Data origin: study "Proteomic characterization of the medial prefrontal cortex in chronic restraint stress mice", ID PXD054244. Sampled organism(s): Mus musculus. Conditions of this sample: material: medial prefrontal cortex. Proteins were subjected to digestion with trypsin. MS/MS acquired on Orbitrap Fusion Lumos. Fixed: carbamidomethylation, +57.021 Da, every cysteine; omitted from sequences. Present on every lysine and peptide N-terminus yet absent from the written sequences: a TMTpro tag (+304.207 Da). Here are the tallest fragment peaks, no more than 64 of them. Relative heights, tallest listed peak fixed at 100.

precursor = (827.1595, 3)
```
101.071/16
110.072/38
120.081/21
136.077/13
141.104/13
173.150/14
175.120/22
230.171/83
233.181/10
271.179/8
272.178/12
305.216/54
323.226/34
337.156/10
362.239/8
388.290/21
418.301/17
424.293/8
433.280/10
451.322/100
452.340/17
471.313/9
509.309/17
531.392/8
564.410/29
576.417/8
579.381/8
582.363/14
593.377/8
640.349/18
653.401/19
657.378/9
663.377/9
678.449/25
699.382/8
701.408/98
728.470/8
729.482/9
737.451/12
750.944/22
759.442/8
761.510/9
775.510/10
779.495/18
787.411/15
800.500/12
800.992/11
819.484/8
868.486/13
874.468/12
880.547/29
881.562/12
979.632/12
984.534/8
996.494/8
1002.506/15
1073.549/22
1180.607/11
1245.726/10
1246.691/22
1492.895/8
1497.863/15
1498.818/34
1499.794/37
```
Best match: FKGPFTDVVTTNLK
Probability correct: 0.90
Mods: only the fixed ones | Monoisotopic mass: 2478.4668 Da | Precursor error: -4.1 ppm | Cleavages seen: 9 of 13 | Protein: Vesicle-associated membrane protein-associated protein A (Vapa, Q9WV55) | Measured neutral mass: 2478.457 Da | Residues whose order the peaks leave open: F1-G3, P4-F5, T6-D7
What each peak is:
ion	m/z
immonium F	120.081
tag ion	305.216
a1+	424.293
y1+	451.322
b3++	471.313
y2+	564.410
b5++	593.377
y3+	678.449
b7++	701.408
b8++	750.944
y4+	779.495
y5+	880.547
y6+	979.632
Probably co-isolated: GFMFSQAMK, 2+, precursor 827.95. Ions: b2+ 509.309, y2+ 582.363, b3+ 640.349, y3+ 653.401, b6+ 1002.506, b7+ 1073.549